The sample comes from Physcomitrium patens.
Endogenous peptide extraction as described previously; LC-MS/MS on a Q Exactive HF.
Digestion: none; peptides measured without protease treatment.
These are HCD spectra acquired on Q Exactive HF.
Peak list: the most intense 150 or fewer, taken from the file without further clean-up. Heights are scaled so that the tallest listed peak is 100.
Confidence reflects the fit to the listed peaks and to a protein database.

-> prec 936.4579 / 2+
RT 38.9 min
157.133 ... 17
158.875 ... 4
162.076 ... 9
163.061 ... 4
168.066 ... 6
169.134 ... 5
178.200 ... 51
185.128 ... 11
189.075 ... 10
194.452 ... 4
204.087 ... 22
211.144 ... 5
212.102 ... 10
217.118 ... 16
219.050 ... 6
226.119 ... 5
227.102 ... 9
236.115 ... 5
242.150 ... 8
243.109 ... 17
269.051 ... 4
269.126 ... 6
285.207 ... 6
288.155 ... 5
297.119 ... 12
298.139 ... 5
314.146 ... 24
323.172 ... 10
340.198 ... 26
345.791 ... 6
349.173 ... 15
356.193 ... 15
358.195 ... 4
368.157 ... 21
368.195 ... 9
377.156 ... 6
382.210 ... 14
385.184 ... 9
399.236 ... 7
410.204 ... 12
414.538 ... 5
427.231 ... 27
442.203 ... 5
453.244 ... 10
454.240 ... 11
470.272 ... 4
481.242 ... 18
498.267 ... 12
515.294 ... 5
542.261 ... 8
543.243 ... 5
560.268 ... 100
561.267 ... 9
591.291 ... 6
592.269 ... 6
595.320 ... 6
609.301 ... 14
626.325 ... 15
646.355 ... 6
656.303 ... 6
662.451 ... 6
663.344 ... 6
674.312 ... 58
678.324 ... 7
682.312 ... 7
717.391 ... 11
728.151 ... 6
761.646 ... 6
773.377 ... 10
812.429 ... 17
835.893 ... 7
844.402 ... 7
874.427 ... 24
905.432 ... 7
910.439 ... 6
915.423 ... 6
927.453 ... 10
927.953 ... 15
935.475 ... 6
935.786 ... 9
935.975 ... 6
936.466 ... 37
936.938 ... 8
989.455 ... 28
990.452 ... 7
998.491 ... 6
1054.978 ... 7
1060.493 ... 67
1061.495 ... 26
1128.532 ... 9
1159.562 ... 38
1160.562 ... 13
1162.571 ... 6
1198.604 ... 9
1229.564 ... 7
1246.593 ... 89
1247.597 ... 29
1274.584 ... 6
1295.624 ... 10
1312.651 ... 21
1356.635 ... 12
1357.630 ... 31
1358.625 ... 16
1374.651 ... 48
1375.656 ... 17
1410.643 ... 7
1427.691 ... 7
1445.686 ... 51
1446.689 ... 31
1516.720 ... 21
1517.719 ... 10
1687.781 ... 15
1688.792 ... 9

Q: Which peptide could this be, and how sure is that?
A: AIGNAAQSVADTVNPNKSD, probability 99%

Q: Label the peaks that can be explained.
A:
- 157.133: a2
- 185.128: b2
- 212.102: int. NP
- 242.150: b3
- 243.109: int. GNA
- 314.146: int. GNAA
- 340.198: int. PNK
- 349.173: y3
- 356.193: b4
- 385.184: int. NAAQ
- 399.236: a5
- 410.204: b5-NH3
- 427.231: b5
- 454.240: int. NPNK
- 470.272: a6
- 481.242: b6-NH3
- 498.267: b6
- 542.261: y5-H2O
- 543.243: y5-NH3
- 560.268: y5
- 561.267: y5 isotope
- 609.301: b7-NH3
- 626.325: b7
- 656.303: y6-H2O
- 674.312: y6
- 773.377: y7
- 812.429: b9
- 835.893: y17-NH3++
- 844.402: y17++
- 874.427: y8
- 927.453: precursor-H2O++
- 927.953: precursor-NH3++
- 989.455: y9
- 990.452: y9 isotope
- 998.491: b11
- 1060.493: y10
- 1061.495: y10 isotope
- 1159.562: y11
- 1160.562: y11 isotope
- 1198.604: b13
- 1229.564: y12-NH3
- 1246.593: y12
- 1247.597: y12 isotope
- 1295.624: b14-NH3
- 1312.651: b14
- 1356.635: y13-H2O
- 1357.630: y13-NH3
- 1358.625: y13-NH3 isotope
- 1374.651: y13
- 1375.656: y13 isotope
- 1445.686: y14
- 1446.689: y14 isotope
- 1516.720: y15
- 1517.719: y15 isotope
- 1687.781: y17
- 1688.792: y17 isotope

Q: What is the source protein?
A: Uncharacterized protein (PHYPA_028820, A0A2K1IG29), residues 124 to 142 (other genes whose proteins hold it: 1).

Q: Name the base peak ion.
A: Ion: y5. m/z: 560.268. Corresponds to the last 5 residues (PNKSD), charge 1+.

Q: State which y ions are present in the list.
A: y3, y5, y6, y7, y8, y9, y10, y11, y12, y13, y14, y15 and y17.